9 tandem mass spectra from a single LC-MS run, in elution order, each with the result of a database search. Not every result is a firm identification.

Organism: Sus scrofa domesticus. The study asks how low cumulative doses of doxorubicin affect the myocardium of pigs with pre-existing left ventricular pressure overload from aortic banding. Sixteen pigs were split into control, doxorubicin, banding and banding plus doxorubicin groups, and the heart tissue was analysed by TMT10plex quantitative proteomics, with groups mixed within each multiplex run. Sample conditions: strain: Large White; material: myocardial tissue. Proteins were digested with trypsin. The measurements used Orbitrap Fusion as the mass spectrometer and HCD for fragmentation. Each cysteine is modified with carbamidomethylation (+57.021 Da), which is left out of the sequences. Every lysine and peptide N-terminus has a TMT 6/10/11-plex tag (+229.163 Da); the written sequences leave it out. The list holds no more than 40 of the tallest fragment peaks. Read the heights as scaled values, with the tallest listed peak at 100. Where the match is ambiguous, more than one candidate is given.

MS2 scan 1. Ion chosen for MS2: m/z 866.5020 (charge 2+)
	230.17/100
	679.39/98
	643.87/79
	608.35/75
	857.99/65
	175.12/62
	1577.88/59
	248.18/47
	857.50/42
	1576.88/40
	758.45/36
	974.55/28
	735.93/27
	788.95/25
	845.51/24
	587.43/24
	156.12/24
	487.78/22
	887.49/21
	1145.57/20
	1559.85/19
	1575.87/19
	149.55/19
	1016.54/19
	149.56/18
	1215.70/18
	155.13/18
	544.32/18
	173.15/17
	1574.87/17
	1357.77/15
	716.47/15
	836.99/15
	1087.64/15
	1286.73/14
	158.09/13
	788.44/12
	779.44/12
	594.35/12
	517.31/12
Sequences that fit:
#1 KEEELQAALSR | 99%
Elemental formula: C69[13C]8H132N18[15N]2O24
Explained intensity: 68%
Annotated peaks:
158.09 y1-NH3
175.12 y1
230.17 intact tag
517.31 y5
544.32 b5 2+
587.43 b1
608.35 b6 2+
643.87 b7 2+
679.39 b8 2+
716.47 b2
735.93 b9 2+
758.45 y7
845.51 b3
857.50 p-H2O 2+
857.99 p-NH3 2+
887.49 y8
974.55 b4
1016.54 y9
1087.64 b5
1145.57 y10
1215.70 b6
1286.73 b7
1357.77 b8

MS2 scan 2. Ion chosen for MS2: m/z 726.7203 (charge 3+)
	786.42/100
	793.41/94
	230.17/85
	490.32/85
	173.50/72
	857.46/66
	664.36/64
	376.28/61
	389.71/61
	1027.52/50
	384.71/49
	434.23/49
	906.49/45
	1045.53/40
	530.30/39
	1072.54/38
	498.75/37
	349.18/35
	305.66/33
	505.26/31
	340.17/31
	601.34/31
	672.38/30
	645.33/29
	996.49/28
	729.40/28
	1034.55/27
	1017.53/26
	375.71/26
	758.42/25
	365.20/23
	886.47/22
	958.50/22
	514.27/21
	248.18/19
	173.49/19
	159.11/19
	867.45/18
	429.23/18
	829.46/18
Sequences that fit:
#1 QAGSVGGLQWCGESKR | 30%
#2 PSRPRGPEGGGGRAGGGSSPR | 25%
More than one peptide fits the precursor and some of the fragments.
Annotated peaks under the best match:
230.17 intact tag
672.38 b5
729.40 b6
786.42 b7

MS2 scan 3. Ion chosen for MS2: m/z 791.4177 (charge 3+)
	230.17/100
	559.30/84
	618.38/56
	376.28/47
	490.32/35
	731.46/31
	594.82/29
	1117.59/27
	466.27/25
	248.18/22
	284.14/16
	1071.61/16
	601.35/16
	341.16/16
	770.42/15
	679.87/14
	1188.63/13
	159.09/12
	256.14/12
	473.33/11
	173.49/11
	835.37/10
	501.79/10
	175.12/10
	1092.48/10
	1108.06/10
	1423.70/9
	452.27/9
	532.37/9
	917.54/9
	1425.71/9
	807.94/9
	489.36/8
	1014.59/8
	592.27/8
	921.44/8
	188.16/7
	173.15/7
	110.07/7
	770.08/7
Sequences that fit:
#1 TEMEDLMSSKDDVGK | 40%
Annotated peaks:
230.17 intact tag
376.28 y1
532.37 y3
835.37 b5

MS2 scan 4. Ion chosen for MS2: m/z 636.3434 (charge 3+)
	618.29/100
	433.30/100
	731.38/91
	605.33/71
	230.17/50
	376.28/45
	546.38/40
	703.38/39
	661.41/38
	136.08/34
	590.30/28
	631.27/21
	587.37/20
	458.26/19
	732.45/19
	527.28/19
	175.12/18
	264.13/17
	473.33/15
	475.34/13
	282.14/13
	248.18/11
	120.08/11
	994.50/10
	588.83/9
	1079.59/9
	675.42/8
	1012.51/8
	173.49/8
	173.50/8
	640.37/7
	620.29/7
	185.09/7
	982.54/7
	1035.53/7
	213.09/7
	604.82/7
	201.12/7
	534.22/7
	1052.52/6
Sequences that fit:
#1 PMCIPPSYADLGK | 90%
Elemental formula: C80[13C]8H141N17[15N]2O23S2
Explained intensity: 74%
Annotated peaks:
136.08 imm Y
185.09 PS internal
230.17 intact tag
264.13 PPS-H2O internal
282.14 PPS internal
376.28 y1
433.30 y2
458.26 b2
534.22 PSYAD internal
546.38 y3
588.83 y9 2+
590.30 a3
618.29 b3
631.27 PPSYAD internal
661.41 y4
703.38 a4
731.38 b4
732.45 y5
982.54 y7
994.50 b7-H2O
1012.51 b7
1079.59 y8

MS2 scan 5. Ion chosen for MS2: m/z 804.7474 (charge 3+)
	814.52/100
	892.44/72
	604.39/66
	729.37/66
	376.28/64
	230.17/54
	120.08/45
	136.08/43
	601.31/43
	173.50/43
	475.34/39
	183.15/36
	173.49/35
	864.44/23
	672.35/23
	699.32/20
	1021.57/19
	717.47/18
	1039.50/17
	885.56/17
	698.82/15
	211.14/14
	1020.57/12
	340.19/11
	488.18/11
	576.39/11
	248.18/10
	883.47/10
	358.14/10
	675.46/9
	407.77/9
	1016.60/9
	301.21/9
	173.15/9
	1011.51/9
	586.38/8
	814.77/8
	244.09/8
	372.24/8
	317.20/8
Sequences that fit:
#1 AANDAGYFNNEMAPIEVK | 99%
Elemental formula: C101[13C]8H168N24[15N]2O33S
Explained intensity: 79%
Protein match: Acetyl-CoA acyltransferase 2 (ACAA2, A0A8D0NUH5)
Annotated peaks:
120.08 imm F
136.08 imm Y
183.15 PI-CO internal
211.14 PI internal
230.17 intact tag
244.09 NE internal
301.21 b1
340.19 PIE internal
358.14 NNE internal
372.24 b2
376.28 y1
407.77 y5 2+
475.34 y2
586.38 y3-H2O
601.31 b4
604.39 y3
672.35 b5
717.47 y4
729.37 b6
814.52 y5
864.44 a7
885.56 y6
892.44 b7
1011.51 a8
1016.60 y7
1039.50 b8

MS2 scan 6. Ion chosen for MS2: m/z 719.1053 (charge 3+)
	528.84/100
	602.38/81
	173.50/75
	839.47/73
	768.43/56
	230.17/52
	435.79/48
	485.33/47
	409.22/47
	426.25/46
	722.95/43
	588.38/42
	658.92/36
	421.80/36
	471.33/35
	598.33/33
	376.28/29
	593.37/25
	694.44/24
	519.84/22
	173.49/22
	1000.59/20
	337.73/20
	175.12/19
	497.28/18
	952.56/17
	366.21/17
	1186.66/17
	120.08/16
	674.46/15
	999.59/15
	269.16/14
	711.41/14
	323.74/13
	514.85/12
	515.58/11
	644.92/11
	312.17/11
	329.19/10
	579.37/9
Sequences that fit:
#1 SKPVVSFIAGLTAPPGR | 99%
Elemental formula: C94[13C]8H169N23[15N]2O25
Explained intensity: 71%
Protein match: Succinate--CoA ligase [ADP/GDP-forming] subunit alpha, mitochondrial (SUCLG1, O19069)
Annotated peaks:
120.08 imm F
175.12 y1
230.17 intact tag
312.17 y3-NH3
329.19 y3
337.73 b2 2+
409.22 y4-NH3
426.25 y4
435.79 b4 2+
485.33 b5 2+
497.28 y5
519.84 b6-H2O 2+
528.84 b6 2+
593.37 b7-H2O 2+
598.33 y6
602.38 b7 2+
658.92 b8 2+
674.46 b2
694.44 b9 2+
711.41 y7
722.95 b10 2+
768.43 y8
839.47 y9
952.56 y10
1186.66 y12

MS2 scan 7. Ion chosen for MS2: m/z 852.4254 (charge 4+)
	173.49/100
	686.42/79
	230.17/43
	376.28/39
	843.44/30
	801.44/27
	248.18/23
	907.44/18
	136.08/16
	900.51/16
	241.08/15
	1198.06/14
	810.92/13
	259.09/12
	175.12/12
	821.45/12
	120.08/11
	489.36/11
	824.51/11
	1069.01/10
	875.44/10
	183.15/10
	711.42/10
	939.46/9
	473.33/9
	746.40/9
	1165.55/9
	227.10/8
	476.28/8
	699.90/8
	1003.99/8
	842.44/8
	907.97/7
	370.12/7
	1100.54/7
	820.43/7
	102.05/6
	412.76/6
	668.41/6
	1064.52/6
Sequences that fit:
#1 M(+15.99)LTGSGDPKEEEEEEEELVDPLTTVR | 90%
Elemental formula: C138[13C]8H238N32[15N]2O56S
Explained intensity: 40%
Protein match: Ubiquinol-cytochrome c reductase hinge protein (UQCRH, A0A4X1WAN4)
Annotated peaks:
102.05 imm E
175.12 y1
230.17 intact tag
476.28 y4
668.41 y6-H2O
686.42 y6
801.44 y7
842.44 PKEEE internal
843.44 b7-CH4SO
900.51 y8
907.44 b7
939.46 b13 2+
1003.99 b14 2+

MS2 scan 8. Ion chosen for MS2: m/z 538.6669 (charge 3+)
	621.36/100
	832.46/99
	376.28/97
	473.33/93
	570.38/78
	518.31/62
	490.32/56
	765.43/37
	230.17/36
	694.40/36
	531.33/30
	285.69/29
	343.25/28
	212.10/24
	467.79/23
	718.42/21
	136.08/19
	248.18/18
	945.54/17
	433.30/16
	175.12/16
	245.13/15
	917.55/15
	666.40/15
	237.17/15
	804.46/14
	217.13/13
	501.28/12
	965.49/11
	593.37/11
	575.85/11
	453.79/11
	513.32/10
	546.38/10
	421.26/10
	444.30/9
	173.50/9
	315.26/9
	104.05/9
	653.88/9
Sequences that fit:
#1 LFMPNLVPPK | 99%
Elemental formula: C72[13C]8H130N14[15N]2O16S
Explained intensity: 63%
Protein match: Troponin T, cardiac muscle (Tnnt2, H8WGD3)
Annotated peaks:
104.05 imm M
212.10 PN internal
230.17 intact tag
237.17 y2 2+
285.69 y3 2+
315.26 a1
343.25 b1
376.28 y1
473.33 y2
490.32 b2
570.38 y3
593.37 a3
621.36 b3
804.46 a5
832.46 b5
917.55 a6
945.54 b6
Probably mixed in: LTSYAMSIPFVR/3 at m/z 538.64, with y1 175.12, y3 421.26, b2 444.30, y4 518.31, b3 531.33, b4 694.40, y6 718.42, b5 765.43

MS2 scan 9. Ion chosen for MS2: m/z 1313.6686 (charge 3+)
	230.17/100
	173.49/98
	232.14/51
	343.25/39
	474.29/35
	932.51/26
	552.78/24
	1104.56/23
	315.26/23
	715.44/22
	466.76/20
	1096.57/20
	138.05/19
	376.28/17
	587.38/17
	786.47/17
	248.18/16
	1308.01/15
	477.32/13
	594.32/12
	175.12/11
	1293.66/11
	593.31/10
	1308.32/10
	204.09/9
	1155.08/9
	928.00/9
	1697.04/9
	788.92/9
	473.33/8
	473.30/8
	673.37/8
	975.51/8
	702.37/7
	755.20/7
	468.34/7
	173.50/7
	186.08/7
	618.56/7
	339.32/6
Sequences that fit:
#1 IMLQATGETITEDDIEELMKDGDKNNDGR | 90%
Elemental formula: C156[13C]12H279N40[15N]3O60S2
Explained intensity: 58%
Protein match: Troponin C, slow skeletal and cardiac muscles (TNNC1, P63317)
Annotated peaks:
175.12 y1
230.17 intact tag
232.14 y2
315.26 a1
343.25 b1
466.76 y6 2+
474.29 b2
552.78 y8 2+
587.38 b3
715.44 b4
786.47 b5
788.92 y10 2+
932.51 y6
975.51 y13 2+
1096.57 y15 2+
1104.56 y8